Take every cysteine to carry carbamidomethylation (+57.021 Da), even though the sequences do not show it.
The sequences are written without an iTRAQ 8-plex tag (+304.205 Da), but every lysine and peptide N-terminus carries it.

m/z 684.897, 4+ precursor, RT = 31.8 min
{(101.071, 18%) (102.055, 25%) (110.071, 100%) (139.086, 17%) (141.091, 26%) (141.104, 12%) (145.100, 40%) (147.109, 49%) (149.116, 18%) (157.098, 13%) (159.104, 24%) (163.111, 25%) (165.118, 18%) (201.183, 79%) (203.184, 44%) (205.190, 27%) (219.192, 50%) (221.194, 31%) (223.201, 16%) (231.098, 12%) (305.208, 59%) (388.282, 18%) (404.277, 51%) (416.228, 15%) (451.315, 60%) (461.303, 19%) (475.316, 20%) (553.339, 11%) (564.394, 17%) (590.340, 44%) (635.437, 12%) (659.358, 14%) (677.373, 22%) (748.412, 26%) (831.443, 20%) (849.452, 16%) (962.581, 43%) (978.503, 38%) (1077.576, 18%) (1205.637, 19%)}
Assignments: y1 +K (451.315), y2 +L (564.394), y3 +A (635.437), y6 +PTE (962.581), b1 +V (404.277), b2 +A (475.316), b3 +D (590.340), b4 +S (677.373), b5 +A (748.412), b6 +T (849.452), b7 +E (978.503), b8 +V (1077.576), b9 +Q (1205.637), b4-H2O (659.358), b6-H2O (831.443), internal TE (231.098), imm Q (101.071), imm E (102.055), imm H (110.071), cleaved tag (305.208)
Sequence: VADSATEVQHKPTEALK
Estimated confidence: confident
Bonds covered: 13 of 16 | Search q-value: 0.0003 | Observed mass: 2735.559 Da | Order not shown by the fragments: H10-K11, P12-E14

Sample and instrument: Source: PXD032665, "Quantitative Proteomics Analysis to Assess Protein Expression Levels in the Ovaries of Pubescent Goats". Sampled organism(s): Capra hircus. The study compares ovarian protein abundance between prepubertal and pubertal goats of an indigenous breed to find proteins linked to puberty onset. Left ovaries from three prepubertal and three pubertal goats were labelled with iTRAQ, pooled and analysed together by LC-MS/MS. Recorded for this sample: strain: Anhui white goat; material: ovary; itraq mix: prepubertal and pubertal ovaries. Digestion protease: trypsin. Tandem mass spectra were obtained on Q Exactive HF.